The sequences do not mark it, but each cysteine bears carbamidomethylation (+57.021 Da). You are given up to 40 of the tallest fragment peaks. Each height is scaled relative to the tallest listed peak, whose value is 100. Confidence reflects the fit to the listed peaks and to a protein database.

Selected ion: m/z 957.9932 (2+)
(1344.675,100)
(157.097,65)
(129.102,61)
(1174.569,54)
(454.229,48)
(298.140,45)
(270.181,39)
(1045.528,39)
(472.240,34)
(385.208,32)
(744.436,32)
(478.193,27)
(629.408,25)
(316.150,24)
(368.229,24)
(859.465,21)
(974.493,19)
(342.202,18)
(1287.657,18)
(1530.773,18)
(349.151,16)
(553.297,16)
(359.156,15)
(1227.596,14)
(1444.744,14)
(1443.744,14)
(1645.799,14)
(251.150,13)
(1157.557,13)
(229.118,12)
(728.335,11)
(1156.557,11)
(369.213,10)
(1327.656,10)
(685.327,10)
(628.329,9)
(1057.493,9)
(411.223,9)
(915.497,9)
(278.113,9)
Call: [Carbamyl]-ILDSVGIEADDDRLNKV
Estimated probability: 99%
Calculated mass: 1913.9694 Da
Protein: Large ribosomal subunit protein P2 (RPLP2, P05387)
Residues: 26-42
Order not fixed by the main ion series: R13-V17
Marked peaks: 629.41 y5; 744.44 y6; 859.47 y7; 974.49 y8; 1045.53 y9; 1174.57 y10; 1287.66 y11; 1344.68 y12; 1443.74 y13; 1530.77 y14; 1645.80 y15; 157.10 b1; 270.18 b2; 385.21 b3; 472.24 b4; 628.33 b6; 1156.56 y10-H2O; 1327.66 y12-NH3; 454.23 b4-H2O; 553.30 b5-H2O; 129.10 a1; 229.12 int. LD; 298.14 int. LDS-H2O; 316.15 int. LDS; 359.16 int. DSVG; 1157.56 y10-H2O M+1; 1444.74 y13 M+1

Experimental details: This sample is of Homo sapiens origin. Conditions of this sample: clinical group: histologically normal; time: adult; material: monocytes; extract: basic reversed-phase peptide fractionation; method: basic reversed-phase fractionation, LTQ Orbitrap Elite; fraction: 07. MS2 fragmentation method: HCD.